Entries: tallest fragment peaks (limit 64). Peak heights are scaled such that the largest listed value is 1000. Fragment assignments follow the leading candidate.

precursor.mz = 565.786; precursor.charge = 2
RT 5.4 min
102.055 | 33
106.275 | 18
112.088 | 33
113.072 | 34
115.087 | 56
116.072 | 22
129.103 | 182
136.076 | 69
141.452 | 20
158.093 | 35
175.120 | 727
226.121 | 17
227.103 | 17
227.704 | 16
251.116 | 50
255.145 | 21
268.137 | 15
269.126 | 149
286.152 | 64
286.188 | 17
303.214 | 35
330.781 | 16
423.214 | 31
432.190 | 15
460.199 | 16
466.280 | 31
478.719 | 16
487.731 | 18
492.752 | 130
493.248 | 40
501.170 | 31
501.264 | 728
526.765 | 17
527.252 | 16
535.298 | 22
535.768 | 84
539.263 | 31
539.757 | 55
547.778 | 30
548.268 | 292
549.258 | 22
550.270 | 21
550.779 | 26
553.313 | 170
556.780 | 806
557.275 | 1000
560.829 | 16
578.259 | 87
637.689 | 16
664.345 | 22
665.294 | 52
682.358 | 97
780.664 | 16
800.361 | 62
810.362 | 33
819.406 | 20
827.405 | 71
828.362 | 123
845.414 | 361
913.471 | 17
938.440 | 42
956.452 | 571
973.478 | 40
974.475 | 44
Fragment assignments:
m/z 175.120: y1 +R
m/z 303.214: y2 +K
m/z 466.280: y3 +Y
m/z 553.313: y4 +S
m/z 682.358: y5 +E
m/z 845.414: y6 +Y
m/z 423.214: y6 2+
m/z 501.264: y7 2+ +R
m/z 286.152: b2 +ER
m/z 578.259: b4 +YE
m/z 665.294: b5 +S
m/z 828.362: b6 +Y
m/z 956.452: b7 +K
m/z 158.093: y1-NH3
m/z 286.188: y2-NH3
m/z 535.298: y4-H2O
m/z 664.345: y5-H2O
m/z 827.405: y6-H2O
m/z 492.752: y7-NH3 2+
m/z 268.137: b2-H2O
m/z 269.126: b2-NH3
m/z 432.190: b3-NH3
m/z 938.440: b7-H2O
m/z 102.055: a1
m/z 800.361: a6
m/z 556.780: prec-H2O 2+
m/z 557.275: prec-NH3 2+
m/z 112.088: immonium R-NH3
m/z 136.076: immonium Y
Possible peptides:
- ERYESYKR 99%
Mods: none
Bonds covered: 7 of 7
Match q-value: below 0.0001
Residues whose order the peaks leave open: none

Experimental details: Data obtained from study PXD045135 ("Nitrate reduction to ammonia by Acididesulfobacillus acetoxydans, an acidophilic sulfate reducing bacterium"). The sample under study is from Acididesulfobacillus acetoxydans. Recorded for this sample: strain: DSM 29876; material: cells; medium: anoxic basal medium with glycerol and yeast extract; time: mid-exponential phase; treatment: sulfate as electron acceptor (20 mM sulfate). Protein digestion was performed with trypsin. Which instrument and fragmentation? Orbitrap Exploris 480 and HCD.